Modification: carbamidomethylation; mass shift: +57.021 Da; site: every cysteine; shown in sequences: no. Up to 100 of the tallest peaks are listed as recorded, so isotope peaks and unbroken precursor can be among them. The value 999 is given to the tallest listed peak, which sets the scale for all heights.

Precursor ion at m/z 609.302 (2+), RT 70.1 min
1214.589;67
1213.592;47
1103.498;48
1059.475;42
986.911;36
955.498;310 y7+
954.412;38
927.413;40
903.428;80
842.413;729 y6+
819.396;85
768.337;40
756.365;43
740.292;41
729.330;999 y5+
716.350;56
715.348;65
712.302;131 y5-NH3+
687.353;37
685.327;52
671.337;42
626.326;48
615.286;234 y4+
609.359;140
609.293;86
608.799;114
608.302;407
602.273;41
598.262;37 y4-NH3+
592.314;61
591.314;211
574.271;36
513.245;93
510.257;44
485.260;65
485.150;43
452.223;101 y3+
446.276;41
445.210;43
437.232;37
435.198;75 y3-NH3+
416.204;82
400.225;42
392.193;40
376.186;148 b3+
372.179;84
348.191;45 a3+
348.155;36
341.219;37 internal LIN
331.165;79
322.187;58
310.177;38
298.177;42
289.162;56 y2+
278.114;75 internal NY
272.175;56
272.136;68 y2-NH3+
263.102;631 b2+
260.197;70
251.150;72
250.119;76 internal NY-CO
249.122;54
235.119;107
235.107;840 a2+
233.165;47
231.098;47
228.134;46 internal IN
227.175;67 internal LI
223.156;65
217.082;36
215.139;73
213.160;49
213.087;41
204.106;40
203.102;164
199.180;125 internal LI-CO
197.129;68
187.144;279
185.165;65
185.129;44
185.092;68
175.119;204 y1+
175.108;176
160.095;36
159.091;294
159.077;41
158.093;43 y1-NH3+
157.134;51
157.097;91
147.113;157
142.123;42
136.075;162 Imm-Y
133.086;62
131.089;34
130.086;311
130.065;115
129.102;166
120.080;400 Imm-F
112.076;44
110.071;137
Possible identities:
  N[Deamidated]FLINYYNR	very strong, 99%
Modifications: deamidation on N1 | Molecular formula: C57H80N14O16 | Monoisotopic mass: 1216.5877 Da | Share of listed intensity explained: 48% | Cleavages seen: 7 of 8 | Protein: Sorting nexin-5 (SNX5, Q9Y5X3) | Residues: 214-222

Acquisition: The biological material was derived from Homo sapiens. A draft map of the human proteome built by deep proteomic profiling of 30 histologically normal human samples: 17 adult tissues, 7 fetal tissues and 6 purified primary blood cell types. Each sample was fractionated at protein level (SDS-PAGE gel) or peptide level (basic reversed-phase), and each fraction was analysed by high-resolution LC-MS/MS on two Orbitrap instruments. Sample conditions: clinical group: histologically normal; time: adult; material: B cells; extract: basic reversed-phase peptide fractionation; method: basic reversed-phase fractionation, LTQ Orbitrap Elite; fraction: 18. Protease for the digest: trypsin. Tandem mass spectra were obtained by HCD.